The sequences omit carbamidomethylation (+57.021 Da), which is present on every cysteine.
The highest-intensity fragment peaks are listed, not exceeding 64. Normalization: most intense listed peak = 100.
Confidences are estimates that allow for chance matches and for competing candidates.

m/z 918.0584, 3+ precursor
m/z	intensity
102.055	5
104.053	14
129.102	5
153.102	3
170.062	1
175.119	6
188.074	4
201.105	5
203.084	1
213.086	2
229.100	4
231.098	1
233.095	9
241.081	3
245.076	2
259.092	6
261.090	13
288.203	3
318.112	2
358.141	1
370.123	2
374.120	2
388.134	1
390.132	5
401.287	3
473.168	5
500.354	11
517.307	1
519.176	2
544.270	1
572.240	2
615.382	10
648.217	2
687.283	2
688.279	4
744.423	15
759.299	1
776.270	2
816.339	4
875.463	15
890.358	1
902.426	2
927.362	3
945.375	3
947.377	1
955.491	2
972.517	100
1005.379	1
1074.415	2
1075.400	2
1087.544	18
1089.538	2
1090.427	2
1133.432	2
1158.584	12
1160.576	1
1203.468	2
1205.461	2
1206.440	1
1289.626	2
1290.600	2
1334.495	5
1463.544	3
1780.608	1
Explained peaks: 175.119 is y1 +R, 288.203 is y2 +I, 401.287 is y3 +I, 500.354 is y4 +V, 615.382 is y5 +D, 744.423 is y6 +E, 875.463 is y7 +M, 972.517 is y8 +P, 1087.544 is y9 +D, 544.270 is y9++, 1158.584 is y10 +A, 1289.626 is y11 +M, 261.090 is b2 +ME, 390.132 is b3 +E, 519.176 is b4 +E, 648.217 is b5 +E, 776.270 is b7 +GA, 1090.427 is b10 +KGE, 1205.461 is b11 +D, 1334.495 is b12 +E, 1463.544 is b13 +E, 955.491 is y8-NH3, 233.095 is a2, 201.105 is internal-PM-CO, 203.084 is internal-MA, 213.086 is internal-DP, 229.100 is internal-PM, 231.098 is internal-EE-CO, 241.081 is internal-EE-H2O, 245.076 is internal-ED, 259.092 is internal-EE, 318.112 is internal-MAD, 358.141 is internal-PME, 370.123 is internal-EEE-H2O, 374.120 is internal-EDE, 388.134 is internal-EEE, 473.168 is internal-DPME, 572.240 is internal-PMEDV, 102.055 is imm E, 104.053 is imm M
Peptide candidates:
  MEEEEGAKGEDEEMADPMEDVIIR (confidence 99%)
PTMs: none
Elemental formula: C111H178N28O47S3
Monoisotopic mass: 2751.1561 Da
Error: -1.0 ppm
Intensity explained: 86%
Bond coverage: 19 of 23
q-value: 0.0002
Protein's organism: Homo sapiens

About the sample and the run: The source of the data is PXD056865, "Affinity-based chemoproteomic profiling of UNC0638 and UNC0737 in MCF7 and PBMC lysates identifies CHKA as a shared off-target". The sample originates from Homo sapiens. Sample conditions: strain: MCF7; material: whole cell lysate; extract: affinity pull-down on immobilised UNC0965 (biotinylated UNC0638). Proteolysis: trypsin. Spectrometer: Q Exactive. Where isotope peaks gave a fragment's charge, it was converted to its singly charged m/z.